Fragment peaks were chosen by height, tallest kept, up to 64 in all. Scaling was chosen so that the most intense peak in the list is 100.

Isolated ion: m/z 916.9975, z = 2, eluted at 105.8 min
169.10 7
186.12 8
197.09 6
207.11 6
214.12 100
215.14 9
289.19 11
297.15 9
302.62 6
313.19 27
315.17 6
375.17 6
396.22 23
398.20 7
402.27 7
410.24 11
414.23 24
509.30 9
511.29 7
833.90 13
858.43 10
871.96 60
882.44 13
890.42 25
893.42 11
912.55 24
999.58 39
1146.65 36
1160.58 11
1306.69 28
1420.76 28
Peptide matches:
#1 VNVTLC[Carbamidomethyl]FSPTQALLAAK | confident
PTMs: carbamidomethylation on C6
Molecular formula: C82H137N21O24S
Precursor error: -3.4 ppm
Precursor neutral mass: 1831.980 Da
Residues the ladder does not order: V1-N2, P9-L13, A15-K17
Peak annotations: 214.12 [b2], 999.58 [y10], 1146.65 [y11], 1306.69 [y12], 313.19 [b3], 414.23 [b4], 912.55 [y9], 396.22 [b4-H2O], 289.19 [y3], 215.14 [int TL], 297.15 [int NVT-H2O], 509.30 [b5-H2O], 186.12 [a2], 402.27 [y4], 398.20 [int PTQA], 375.17 [int TLC[Carbamidomethyl]], 315.17 [int NVT], 197.09 [b2-NH3]

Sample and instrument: Sample origin: Nitrospira marina Nb-295. Recorded for this sample: strain: Nb-295; material: cells. The sample was digested using trypsin. The mass spectrometer was Q Exactive.